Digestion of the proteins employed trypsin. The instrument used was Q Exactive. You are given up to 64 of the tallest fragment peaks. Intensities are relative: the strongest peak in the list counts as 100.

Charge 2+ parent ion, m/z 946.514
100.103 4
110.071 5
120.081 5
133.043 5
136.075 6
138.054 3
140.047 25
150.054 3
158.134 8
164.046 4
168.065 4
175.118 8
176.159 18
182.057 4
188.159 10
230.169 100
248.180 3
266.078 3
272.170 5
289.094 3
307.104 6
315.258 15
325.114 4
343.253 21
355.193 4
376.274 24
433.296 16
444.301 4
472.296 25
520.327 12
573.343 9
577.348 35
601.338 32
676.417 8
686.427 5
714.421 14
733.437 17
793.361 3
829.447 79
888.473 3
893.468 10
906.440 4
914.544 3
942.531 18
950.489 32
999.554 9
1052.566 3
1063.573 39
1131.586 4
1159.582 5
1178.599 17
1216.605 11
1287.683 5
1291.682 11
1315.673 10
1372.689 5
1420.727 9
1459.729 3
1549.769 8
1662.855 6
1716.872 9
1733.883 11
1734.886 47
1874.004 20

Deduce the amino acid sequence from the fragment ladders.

With m/z 946.514 and charge 2+, the precursor has a neutral mass of 1891.013 Da.

y series (read from the C-terminus; start 19.018, water plus a proton):
y1 376.274: +357.256 = K(+229.16)
y2 433.296: +57.022 = G
y3 520.327: +87.031 = S
y4 577.348: +57.021 = G
y5 676.417: +99.069 = V
y6 733.437: +57.020 = G
y7 893.468: +160.031 = C(+57.02)
y8 950.489: +57.021 = G
y9 1063.573: +113.084 = L/I
y10 1178.599: +115.026 = D
y11 1291.682: +113.083 = L/I
y12 1420.727: +129.045 = E
y13 1549.769: +129.042 = E
Last y ion to MH+: 342.25 = L/I with the terminal +229.16

b-ion series, N-terminus onward, starting at 1.007 (a proton):
b1 343.253: +342.246 = L/I with the terminal +229.16
b2 472.296: +129.043 = E
b3 601.338: +129.042 = E
b4 714.421: +113.083 = L/I
b5 829.447: +115.026 = D
b6 942.531: +113.084 = L/I
b7 999.554: +57.023 = G
b8 1159.582: +160.028 = C(+57.02)
b9 1216.605: +57.023 = G
b10 1315.673: +99.068 = V
b11 1372.689: +57.016 = G
b12 1459.729: +87.040 = S
Delta (MH+ - H2O - last b): 414.28 = a gap consistent with G + K(+229.16)

The sequence assigned to this spectrum is [TMT6plex]-LEELDLGC[Carbamidomethyl]GVGSGK[TMT6plex], and its computed mass is 1891.013 Da. The mass differences alone cannot distinguish L from I.

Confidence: firm
Peaks accounted for: 133.043: immonium C(cam), 230.169: whole tag, 315.258: a1, 343.253: b1, 376.274: y1, 433.296: y2, 444.301: a2, 472.296: b2, 520.327: y3, 573.343: a3, 577.348: y4, 601.338: b3, 676.417: y5, 686.427: a4, 714.421: b4, 733.437: y6, 829.447: b5, 893.468: y7, 942.531: b6, 950.489: y8, 999.554: b7, 1063.573: y9, 1131.586: a8, 1159.582: b8, 1178.599: y10, 1216.605: b9, 1287.683: a10, 1291.682: y11, 1315.673: b10, 1372.689: b11, 1420.727: y12, 1459.729: b12, 1549.769: y13